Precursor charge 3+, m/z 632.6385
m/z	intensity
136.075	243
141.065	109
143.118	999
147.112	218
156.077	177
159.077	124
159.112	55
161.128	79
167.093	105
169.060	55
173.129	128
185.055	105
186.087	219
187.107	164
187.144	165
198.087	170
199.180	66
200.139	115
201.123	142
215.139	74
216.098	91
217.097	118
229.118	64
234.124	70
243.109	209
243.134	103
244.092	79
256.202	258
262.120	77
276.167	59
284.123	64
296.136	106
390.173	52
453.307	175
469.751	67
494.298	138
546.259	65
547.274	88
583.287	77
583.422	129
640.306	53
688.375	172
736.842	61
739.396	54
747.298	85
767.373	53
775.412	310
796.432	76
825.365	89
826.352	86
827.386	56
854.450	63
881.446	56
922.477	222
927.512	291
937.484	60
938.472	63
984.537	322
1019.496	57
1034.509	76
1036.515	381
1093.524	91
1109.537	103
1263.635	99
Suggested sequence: (cam)-ANFNENINFSGHFSLK
Conf.: 0.40
Other candidates: ANFNE(cam)NINFSGHFSLK (prob. 0.25)
Measured neutral mass: 1894.894 Da
Fragment ions, taking the likeliest candidate:
147.112	y1 +K
494.298	y4 +FSL
688.375	y6 +GH
775.412	y7 +S
922.477	y8 +F
1036.515	y9 +N
1263.635	y11 +NI
243.109	b2 +(cam)-AN
390.173	b3 +F
747.298	b6 +NEN
1019.496	y9-17

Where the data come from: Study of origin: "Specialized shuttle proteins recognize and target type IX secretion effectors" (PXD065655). The biological material was derived from Flavobacterium johnsoniae. The enzyme used for digestion was trypsin. Instrument of acquisition: Q Exactive Plus. Where isotope peaks gave a fragment's charge, it was converted to its singly charged m/z.